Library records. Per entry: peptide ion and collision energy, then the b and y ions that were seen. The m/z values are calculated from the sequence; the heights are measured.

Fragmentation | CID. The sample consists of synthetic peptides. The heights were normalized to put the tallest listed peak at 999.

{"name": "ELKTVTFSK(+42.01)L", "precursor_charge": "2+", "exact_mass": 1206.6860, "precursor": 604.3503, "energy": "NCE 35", "mass_to_charge": [243.13,286.18,302.21,371.23,389.24,472.28,483.29,536.31,538.80,539.83,571.34,637.36,672.39,736.42,819.46,837.47,906.49,965.57,1076.60], "rel": [50,10,250,80,999,80,60,569,599,70,350,599,200,110,500,190,120,100,50], "assignment": ["b(2)","b(5)^2","y(2)","b(3)","y(3)","b(4)","y(8)^2","y(4)","b(9)^2","y(9)^2","b(5)","y(5)","b(6)","y(6)","b(7)","y(7)","b(8)","y(8)","b(9)"]}

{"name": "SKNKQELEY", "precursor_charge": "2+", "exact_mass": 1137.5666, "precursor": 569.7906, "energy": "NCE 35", "mass_to_charge": [182.08,216.13,293.67,311.12,330.18,358.19,405.21,414.73,424.21,458.27,462.23,479.25,526.27,553.25,586.33,681.31,715.37,809.40,828.46,923.45,957.50], "rel": [80,120,40,60,60,20,70,110,50,100,80,999,40,60,80,50,180,100,390,320,130], "assignment": ["y(1)","b(2)","b(5)^2","y(2)","b(3)","b(6)^2","y(6)^2","b(7)^2","y(3)","b(4)","y(7)^2","b(8)^2","y(8)^2","y(4)","b(5)","y(5)","b(6)","y(6)","b(7)","y(7)","b(8)"]}

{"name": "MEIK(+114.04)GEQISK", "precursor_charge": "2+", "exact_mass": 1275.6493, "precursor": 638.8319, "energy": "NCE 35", "mass_to_charge": [234.14,261.09,347.23,374.17,401.69,452.25,475.29,508.79,522.26,565.78,573.31,604.33,616.31,661.35,673.33,802.38,903.49,930.43,1016.57,1043.52,1130.55,1145.62], "rel": [110,250,70,110,10,90,100,999,20,30,90,90,490,849,40,90,440,60,180,180,100,20], "assignment": ["y(2)","b(2)","y(3)","b(3)","b(6)^2","y(7)^2","y(4)","y(8)^2","b(8)^2","b(9)^2","y(9)^2","y(5)","b(4)","y(6)","b(5)","b(6)","y(7)","b(7)","y(8)","b(8)","b(9)","y(9)"]}

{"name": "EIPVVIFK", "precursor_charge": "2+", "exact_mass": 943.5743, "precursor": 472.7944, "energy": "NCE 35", "mass_to_charge": [243.13,294.18,351.73,407.27,408.27,506.33,605.40,702.45], "rel": [130,240,999,300,50,80,30,490], "assignment": ["b(2)","y(2)","y(6)^2","y(3)","y(7)^2","y(4)","y(5)","y(6)"]}

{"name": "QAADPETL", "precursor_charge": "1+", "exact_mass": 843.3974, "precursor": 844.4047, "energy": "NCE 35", "mass_to_charge": [386.17,459.24,483.22,574.27,612.26,645.31,713.31,716.35], "rel": [110,999,10,230,190,110,500,50], "assignment": ["b(4)","y(4)","b(5)","y(5)","b(6)","y(6)","b(7)","y(7)"]}

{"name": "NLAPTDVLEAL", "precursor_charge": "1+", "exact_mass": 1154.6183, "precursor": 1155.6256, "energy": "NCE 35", "mass_to_charge": [497.27,612.30,659.36,711.37,824.45,857.46,928.50,953.49,1024.53,1041.58], "rel": [30,50,20,220,140,819,320,380,999,20], "assignment": ["b(5)","b(6)","y(6)","b(7)","b(8)","y(8)","y(9)","b(9)","b(10)","y(10)"]}

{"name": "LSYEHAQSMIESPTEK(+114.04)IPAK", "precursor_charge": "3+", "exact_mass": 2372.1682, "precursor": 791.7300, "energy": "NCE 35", "mass_to_charge": [315.20,351.17,400.24,415.20,428.29,450.76,458.71,493.23,499.29,524.23,542.80,580.77,607.32,630.29,645.30,663.87,670.42,688.81,701.33,729.39,737.34,772.90,799.47,829.38,836.93,852.38,872.45,900.51,916.42,940.98,973.45,997.57,1005.50,1029.99,1047.46,1078.52,1084.60,1087.03,1114.04,1130.55,1160.54,1213.64,1289.58,1326.73,1376.62,1703.76], "rel": [539,10,20,30,130,40,40,20,609,120,569,60,120,80,120,100,290,210,110,80,100,260,140,210,30,20,80,280,130,250,130,999,90,390,370,60,440,120,140,30,310,250,370,30,270,20], "assignment": ["y(3)","b(6)^2","y(6)^2","b(7)^2","y(4)","y(7)^2","b(8)^2","b(4)","y(8)^2","b(9)^2","y(9)^2","b(10)^2","y(10)^2","b(5)","b(11)^2","y(11)^2","y(5)","b(12)^2","b(6)","y(12)^2","b(13)^2","y(13)^2","y(6)","b(7)","y(14)^2","b(15)^2","y(15)^2","y(7)","b(8)","y(16)^2","b(16)^2","y(8)","y(17)^2","b(17)^2","b(9)","b(18)^2","y(9)","y(18)^2","b(19)^2","y(19)^2","b(10)","y(10)","b(11)","y(11)","b(12)","b(15)"]}

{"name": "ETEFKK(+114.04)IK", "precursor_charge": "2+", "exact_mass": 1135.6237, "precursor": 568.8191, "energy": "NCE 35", "mass_to_charge": [231.10,260.20,360.14,389.25,439.22,453.77,495.77,502.33,504.30,507.21,630.43,635.30,777.50,877.44,906.54,990.53,1007.59], "rel": [40,110,100,490,80,180,190,589,999,110,280,20,440,50,120,210,10], "assignment": ["b(2)","y(2)","b(3)","y(5)^2","b(6)^2","y(6)^2","b(7)^2","y(3)","y(7)^2","b(4)","y(4)","b(5)","y(5)","b(6)","y(6)","b(7)","y(7)"]}

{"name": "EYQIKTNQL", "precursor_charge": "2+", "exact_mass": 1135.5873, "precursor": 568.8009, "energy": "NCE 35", "mass_to_charge": [260.16,293.11,374.20,421.17,422.75,439.22,475.25,503.25,504.28,534.26,603.35,662.35,716.43,763.40,844.49,877.44,1005.50], "rel": [70,60,50,160,130,80,200,200,80,180,999,50,430,20,210,100,30], "assignment": ["y(2)","b(2)","y(3)","b(3)","y(7)^2","b(7)^2","y(4)","b(8)^2","y(8)^2","b(4)","y(5)","b(5)","y(6)","b(6)","y(7)","b(7)","b(8)"]}

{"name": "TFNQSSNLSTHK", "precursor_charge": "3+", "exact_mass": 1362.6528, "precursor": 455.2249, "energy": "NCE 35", "mass_to_charge": [249.12,437.22,472.25,501.25,558.28,585.34,631.81,873.44], "rel": [70,60,40,40,999,10,80,20], "assignment": ["b(2)","y(8)^2","y(4)","y(9)^2","y(10)^2","y(5)","y(11)^2","y(8)"]}

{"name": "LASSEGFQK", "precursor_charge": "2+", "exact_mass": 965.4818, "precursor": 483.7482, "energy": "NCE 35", "mass_to_charge": [185.13,272.16,275.17,391.69,422.24,479.26,608.30,695.34,782.37,820.38,853.41], "rel": [230,46,15,108,15,31,77,108,999,46,77], "assignment": ["b(2)","b(3)","y(2)","y(7)^2","y(3)","y(4)","y(5)","y(6)","y(7)","b(8)","y(8)"]}

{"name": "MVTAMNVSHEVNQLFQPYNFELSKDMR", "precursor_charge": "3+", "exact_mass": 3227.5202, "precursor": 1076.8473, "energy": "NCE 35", "mass_to_charge": [306.16,332.16,375.20,403.20,421.19,486.23,513.26,534.24,549.28,550.75,570.28,600.28,636.31,648.28,651.81,657.30,700.34,721.33,747.35,749.40,764.37,777.87,834.38,837.90,851.41,878.44,894.44,915.44,958.47,963.96,971.44,1015.49,1025.51,1045.50,1065.03,1100.49,1102.52,1129.55,1139.55,1176.05,1198.08,1199.55,1240.57,1241.59,1291.13,1297.11,1302.61,1313.60,1340.63,1348.15,1399.67,1404.68,1413.67,1441.66,1449.19,1462.19,1499.71,1527.73,1554.74,1674.79,1701.81,1787.88,1829.87], "rel": [90,20,30,20,40,20,10,20,30,20,60,20,100,40,10,70,420,240,120,130,100,120,60,100,40,120,40,60,80,50,70,180,110,180,140,80,40,100,170,30,70,220,60,410,170,50,90,120,30,140,999,50,250,130,110,919,110,200,120,120,120,20,250], "assignment": ["y(2)","b(3)","y(6)^2","b(4)","y(3)","b(9)^2","y(8)^2","b(5)","y(4)","b(10)^2","y(9)^2","b(11)^2","y(5)","b(6)","y(10)^2","b(12)^2","y(11)^2","b(13)^2","b(7)","y(6)","y(12)^2","b(14)^2","b(8)","y(13)^2","b(15)^2","y(7)","y(14)^2","b(16)^2","y(15)^2","b(17)^2","b(9)","y(16)^2","y(8)","b(18)^2","y(17)^2","b(10)","b(19)^2","y(18)^2","y(9)","b(20)^2","y(19)^2","b(11)","b(21)^2","y(20)^2","y(21)^2","b(22)^2","y(10)","b(12)","b(23)^2","y(22)^2","y(11)","b(24)^2","y(23)^2","b(13)","y(24)^2","b(25)^2","y(25)^2","y(12)","b(14)","y(13)","b(15)","y(14)","b(16)"]}